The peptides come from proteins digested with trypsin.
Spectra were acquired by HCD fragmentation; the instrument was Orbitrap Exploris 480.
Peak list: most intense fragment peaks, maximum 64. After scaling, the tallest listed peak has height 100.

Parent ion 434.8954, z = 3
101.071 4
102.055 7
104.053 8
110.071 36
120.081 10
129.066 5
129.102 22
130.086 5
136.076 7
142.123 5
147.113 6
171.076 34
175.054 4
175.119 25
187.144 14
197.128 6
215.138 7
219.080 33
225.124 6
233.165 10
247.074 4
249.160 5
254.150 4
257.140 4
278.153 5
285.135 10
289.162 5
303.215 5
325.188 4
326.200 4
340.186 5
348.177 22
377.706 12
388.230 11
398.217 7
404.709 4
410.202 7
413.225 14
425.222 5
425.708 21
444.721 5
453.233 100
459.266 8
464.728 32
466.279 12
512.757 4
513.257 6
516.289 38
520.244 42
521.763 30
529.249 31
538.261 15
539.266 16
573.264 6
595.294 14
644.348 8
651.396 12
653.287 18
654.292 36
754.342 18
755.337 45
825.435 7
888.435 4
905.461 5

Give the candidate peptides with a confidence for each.
IFHPEQGYRR (0.99)

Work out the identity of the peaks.
- 453.23: y7^2
- 110.07: immonium H
- 521.76: y8^2
- 175.12: y1
- 348.18: y8^3
- 595.29: y9^2
- 233.17: a2
- 120.08: immonium F
- 136.08: immonium Y
- 102.06: immonium E
- 398.22: b3
- 340.19: y5^2
- 905.46: y7
- 444.72: y7-17^2
- 101.07: immonium Q
- 512.76: y8-18^2
- 404.71: y6^2
- 888.44: y7-17